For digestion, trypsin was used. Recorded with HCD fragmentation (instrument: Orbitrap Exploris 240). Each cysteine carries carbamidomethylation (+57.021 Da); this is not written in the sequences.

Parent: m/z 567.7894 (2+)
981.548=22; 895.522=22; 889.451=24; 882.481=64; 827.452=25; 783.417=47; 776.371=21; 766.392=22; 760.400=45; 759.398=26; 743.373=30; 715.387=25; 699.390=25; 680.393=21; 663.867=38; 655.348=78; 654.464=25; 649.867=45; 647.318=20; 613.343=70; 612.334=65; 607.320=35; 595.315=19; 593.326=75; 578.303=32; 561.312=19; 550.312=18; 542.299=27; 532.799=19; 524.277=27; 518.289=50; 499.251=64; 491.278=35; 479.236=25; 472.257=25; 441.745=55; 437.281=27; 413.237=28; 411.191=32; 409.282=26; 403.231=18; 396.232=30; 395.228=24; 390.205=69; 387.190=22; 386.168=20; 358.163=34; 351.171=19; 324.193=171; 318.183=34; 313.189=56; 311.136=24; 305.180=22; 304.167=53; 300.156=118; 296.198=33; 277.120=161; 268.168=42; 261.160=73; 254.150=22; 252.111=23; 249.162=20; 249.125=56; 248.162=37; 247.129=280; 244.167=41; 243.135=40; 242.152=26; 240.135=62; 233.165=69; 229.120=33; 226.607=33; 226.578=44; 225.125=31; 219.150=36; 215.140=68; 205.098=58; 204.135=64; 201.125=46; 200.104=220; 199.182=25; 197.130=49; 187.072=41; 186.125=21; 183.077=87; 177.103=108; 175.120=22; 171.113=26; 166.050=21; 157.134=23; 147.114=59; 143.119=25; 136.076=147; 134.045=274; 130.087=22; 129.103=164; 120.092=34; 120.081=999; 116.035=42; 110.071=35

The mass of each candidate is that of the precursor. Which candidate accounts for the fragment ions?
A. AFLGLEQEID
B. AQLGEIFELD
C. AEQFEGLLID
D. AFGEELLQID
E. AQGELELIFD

Answer: B (AQLGEIFELD). Matched b and y fragment ions: 3 for A, 7 for B, 2 for C, 3 for D and 4 for E.

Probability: 99%
Ions assigned: y1-H2O+ 116.04 | imm(F) 120.08 | y1+ 134.05 | b2-NH3+ 183.08 | b2+ 200.10 | y2-H2O+ 229.12 | y2+ 247.13 | int. LGE 300.16 | b3+ 313.19 | y3-H2O+ 358.16 | int. EIF 390.21 | int. LGEI 413.24 | b5+ 499.25 | b6-NH3+ 595.32 | b6+ 612.33 | b7+ 759.40